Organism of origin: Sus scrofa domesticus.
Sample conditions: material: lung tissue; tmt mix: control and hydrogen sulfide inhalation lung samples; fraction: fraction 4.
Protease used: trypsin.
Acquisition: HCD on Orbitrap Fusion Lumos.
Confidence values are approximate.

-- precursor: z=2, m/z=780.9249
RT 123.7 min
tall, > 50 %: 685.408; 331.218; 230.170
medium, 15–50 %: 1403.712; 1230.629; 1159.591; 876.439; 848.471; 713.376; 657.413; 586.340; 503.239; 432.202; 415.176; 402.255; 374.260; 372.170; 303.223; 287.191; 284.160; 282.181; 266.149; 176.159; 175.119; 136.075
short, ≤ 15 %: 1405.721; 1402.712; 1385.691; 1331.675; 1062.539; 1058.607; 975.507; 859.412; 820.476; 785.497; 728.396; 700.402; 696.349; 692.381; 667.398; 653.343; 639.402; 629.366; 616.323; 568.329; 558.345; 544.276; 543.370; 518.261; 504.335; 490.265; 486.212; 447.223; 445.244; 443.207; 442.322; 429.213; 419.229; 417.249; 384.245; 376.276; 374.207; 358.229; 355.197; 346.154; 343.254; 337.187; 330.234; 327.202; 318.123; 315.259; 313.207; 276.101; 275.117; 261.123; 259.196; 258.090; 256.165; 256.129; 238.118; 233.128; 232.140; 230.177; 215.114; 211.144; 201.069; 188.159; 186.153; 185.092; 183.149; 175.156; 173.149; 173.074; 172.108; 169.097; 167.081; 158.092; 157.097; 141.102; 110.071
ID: [TMT6plex]-TAPSVYPLAPCGR (0.99)
PTMs: a TMT 6/10/11-plex tag on the N-terminus
Formula: C67[13C]4H114N17[15N]O19S
Calculated mass: 1559.8333 Da
Error: +1.3 ppm
Explained intensity: 75%
Bond coverage: 11 of 12
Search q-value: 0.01
Matched peaks:
m/z 136.075: immonium Y
m/z 141.102: internal AP-CO
m/z 157.097: internal PS-CO
m/z 158.092: y1-NH3
m/z 167.081: internal PS-H2O
m/z 169.097: internal AP
m/z 173.074: internal PC-CO
m/z 175.119: y1
m/z 183.149: internal PL-CO
m/z 185.092: internal PS
m/z 201.069: internal PC
m/z 211.144: internal PL
m/z 215.114: y2-NH3
m/z 230.170: cleaved tag
m/z 232.140: y2
m/z 233.128: internal YP-CO
m/z 238.118: internal APS-H2O
m/z 256.129: internal APS
m/z 258.090: internal PCG
m/z 261.123: internal YP
m/z 266.149: internal PSV-H2O
m/z 282.181: internal PLA
m/z 284.160: internal PSV
m/z 303.223: a1
m/z 318.123: y3-NH3
m/z 331.218: b1
m/z 355.197: internal APSV
m/z 374.207: internal YPL
m/z 374.260: a2
m/z 384.245: b2-H2O
m/z 402.255: b2
m/z 415.176: y4-NH3
m/z 432.202: y4
m/z 445.244: internal YPLA
m/z 447.223: internal PSVY
m/z 486.212: y5-NH3
m/z 503.239: y5
m/z 544.276: internal PSVYP
m/z 558.345: a4
m/z 568.329: b4-H2O
m/z 586.340: b4
m/z 616.323: y6
m/z 657.413: a5
m/z 667.398: b5-H2O
m/z 685.408: b5
m/z 696.349: y7-NH3
m/z 713.376: y7
m/z 820.476: a6
m/z 848.471: b6
m/z 859.412: y8-NH3
m/z 876.439: y8
m/z 975.507: y9
m/z 1058.607: b8
m/z 1062.539: y10
m/z 1159.591: y11
m/z 1230.629: y12